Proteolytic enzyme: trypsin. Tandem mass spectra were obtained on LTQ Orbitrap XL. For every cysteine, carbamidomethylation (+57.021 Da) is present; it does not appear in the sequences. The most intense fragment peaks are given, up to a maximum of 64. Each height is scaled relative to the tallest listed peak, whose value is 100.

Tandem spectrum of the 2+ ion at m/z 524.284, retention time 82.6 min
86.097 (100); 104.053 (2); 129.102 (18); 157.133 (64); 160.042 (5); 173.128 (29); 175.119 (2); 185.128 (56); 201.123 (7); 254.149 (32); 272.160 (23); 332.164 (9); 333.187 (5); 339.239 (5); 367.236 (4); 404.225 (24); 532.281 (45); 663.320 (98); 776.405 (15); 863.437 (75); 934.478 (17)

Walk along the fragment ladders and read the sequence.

A neutral mass of 1046.553 Da follows from the precursor at m/z 524.284 with charge 2+.

y ladder, starting at 19.018 for water plus a proton, read from the C-terminus:
y1 175.119: +156.101 = R
y3 333.187: +158.068 = tentatively A + S, or G + T, order unknown
y4 404.225: +71.038 = A
y5 532.281: +128.056 = Q
y6 663.320: +131.039 = M
y7 776.405: +113.085 = L/I
y8 863.437: +87.032 = S
y9 934.478: +71.041 = A
The last y ion falls 113.08 short of MH+, which corresponds to L/I

The b ladder begins at 1.007 (a proton) and is read from the N-terminus:
b2 185.128: +184.121 = tentatively A + L/I, order unknown
b3 272.160: +87.032 = S

Combined: LASLMQA[gap 158.068]R. These steps give only the mass of each gap. L stands for leucine or isoleucine, which have the same mass.

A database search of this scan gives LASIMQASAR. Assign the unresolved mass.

Gap 158.068 -> SA (158.069)
Total: 1046.554 Da calculated, 1046.553 Da from the precursor.

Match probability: 99%
Interpreted peaks: [(86.097, "immonium L/I"), (104.053, "immonium M"), (157.133, "a2"), (173.128, "internal SI-CO"), (175.119, "y1"), (185.128, "b2"), (201.123, "internal SI"), (254.149, "b3-H2O"), (272.160, "b3"), (332.164, "y6 2+"), (333.187, "y3"), (367.236, "b4-H2O"), (404.225, "y4"), (532.281, "y5"), (663.320, "y6"), (776.405, "y7"), (863.437, "y8"), (934.478, "y9")]